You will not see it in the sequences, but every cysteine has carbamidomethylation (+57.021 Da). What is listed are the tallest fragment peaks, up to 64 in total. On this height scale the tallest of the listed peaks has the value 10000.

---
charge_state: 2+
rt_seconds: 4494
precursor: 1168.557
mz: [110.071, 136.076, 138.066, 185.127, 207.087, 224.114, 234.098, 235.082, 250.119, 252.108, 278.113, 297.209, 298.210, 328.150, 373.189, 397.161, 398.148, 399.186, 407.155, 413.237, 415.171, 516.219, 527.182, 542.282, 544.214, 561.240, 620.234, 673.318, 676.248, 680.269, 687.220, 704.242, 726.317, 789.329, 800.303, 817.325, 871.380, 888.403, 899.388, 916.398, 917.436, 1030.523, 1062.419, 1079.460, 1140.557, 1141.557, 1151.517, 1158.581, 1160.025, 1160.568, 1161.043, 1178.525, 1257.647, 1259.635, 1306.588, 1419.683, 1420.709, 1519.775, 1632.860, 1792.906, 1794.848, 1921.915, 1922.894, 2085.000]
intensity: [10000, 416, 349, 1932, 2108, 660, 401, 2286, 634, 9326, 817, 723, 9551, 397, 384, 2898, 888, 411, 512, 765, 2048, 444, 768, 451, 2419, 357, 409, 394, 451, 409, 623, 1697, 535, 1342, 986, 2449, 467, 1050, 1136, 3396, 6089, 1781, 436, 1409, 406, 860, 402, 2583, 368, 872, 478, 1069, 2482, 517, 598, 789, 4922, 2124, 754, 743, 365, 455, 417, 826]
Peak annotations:
110.071 Imm-H
136.076 Imm-Y
185.127 y1
224.114 a2
234.098 b2-H2O
235.082 b2-NH3
250.119 int(NY-CO)
252.108 b2
278.113 int(NY)
298.210 y2
373.189 int(CLV)
397.161 b3-H2O
398.148 b3-NH3
407.155 int(NYE)
413.237 y3
415.171 b3
516.219 a4
527.182 b4-NH3
542.282 y4
544.214 b4
620.234 int(PFMED)
673.318 y5
676.248 a5
687.220 b5-NH3
704.242 b5
789.329 a6
800.303 b6-NH3
817.325 b6
888.403 a7
916.398 b7
917.436 y7
1030.523 y8
1062.419 b8-NH3
1079.460 b8
1141.557 y9-NH3
1158.581 y9
1178.525 b9
1257.647 y10
1306.588 b10
1419.683 b11
1420.709 y11
1519.775 y12
1632.860 y13
1792.906 y14
1794.848 b14
1921.915 y15
2085.000 y16
Peptide: HNYECLVYVQLPFMEDLR(+10.01)
Probability: 98%
PTMs: a heavy SILAC label on R18; Matched intensity: 90%; Bonds covered: 15 of 17; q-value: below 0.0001; Measured neutral mass: 2335.099 Da; Residues whose order the peaks leave open: H1-N2, P12-F13

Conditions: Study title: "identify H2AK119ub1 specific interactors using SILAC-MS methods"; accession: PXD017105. Material from Homo sapiens was analysed. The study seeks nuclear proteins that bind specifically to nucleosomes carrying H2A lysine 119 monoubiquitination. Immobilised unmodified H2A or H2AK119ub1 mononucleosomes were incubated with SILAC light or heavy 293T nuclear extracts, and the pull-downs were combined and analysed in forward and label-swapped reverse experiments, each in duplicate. The sample: strain: HEK293T; material: nuclear extract pull-down; extract: mononucleosome pull-down, in-gel digest; bait: H2AK119ub1 mononucleosome and unmodified H2A mononucleosome mixed. Proteolytic enzyme: trypsin. Acquisition: HCD on Q Exactive.